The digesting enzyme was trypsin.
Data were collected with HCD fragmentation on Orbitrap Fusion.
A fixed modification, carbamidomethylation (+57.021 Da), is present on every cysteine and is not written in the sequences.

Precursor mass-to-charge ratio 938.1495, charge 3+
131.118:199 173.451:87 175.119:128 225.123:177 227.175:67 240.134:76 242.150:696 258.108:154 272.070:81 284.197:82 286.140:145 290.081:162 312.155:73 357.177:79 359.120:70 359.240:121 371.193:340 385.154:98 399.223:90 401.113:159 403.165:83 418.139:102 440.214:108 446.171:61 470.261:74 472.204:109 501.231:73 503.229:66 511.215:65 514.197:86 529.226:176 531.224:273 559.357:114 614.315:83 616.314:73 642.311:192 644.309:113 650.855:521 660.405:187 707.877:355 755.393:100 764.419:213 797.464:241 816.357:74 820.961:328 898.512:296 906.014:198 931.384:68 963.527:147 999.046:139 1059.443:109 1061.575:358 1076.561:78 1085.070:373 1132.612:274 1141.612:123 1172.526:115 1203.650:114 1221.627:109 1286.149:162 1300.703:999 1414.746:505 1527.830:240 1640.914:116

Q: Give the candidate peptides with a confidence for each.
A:
1. IQECLGDADGIIINPAAYTHTSIAIR - 99%

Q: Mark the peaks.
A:
y1+: 175.119
y3+: 359.240
y5+: 559.357
y6+: 660.405
y7+: 797.464
y8+: 898.512
y9+: 1061.575
y10+: 1132.612
y11+: 1203.650
y12+: 1300.703
y12++: 650.855
y13+: 1414.746
y13++: 707.877
y14+: 1527.830
y14++: 764.419
y15+: 1640.914
y15++: 820.961
y17++: 906.014
y18++: 963.527
y19++: 999.046
y21++: 1085.070
y22++: 1141.612
y23++: 1221.627
y24++: 1286.149
b2+: 242.150
b3+: 371.193
b4+: 531.224
b5+: 644.309
b7+: 816.357
b10+: 1059.443
b11+: 1172.526
y21-NH3++: 1076.561
b2-NH3+: 225.123
b4-NH3+: 514.197
a4+: 503.229
a5+: 616.314
internal II: 227.175
internal PAA: 240.134
internal QE: 258.108
internal EC-H2O: 272.070
internal GII: 284.197
internal LGD: 286.140
internal EC: 290.081
internal LGDA: 357.177
internal GDAD: 359.120
internal ECL-H2O: 385.154
internal DGII: 399.223
internal ECL: 403.165
internal QEC: 418.139
internal CLGD: 446.171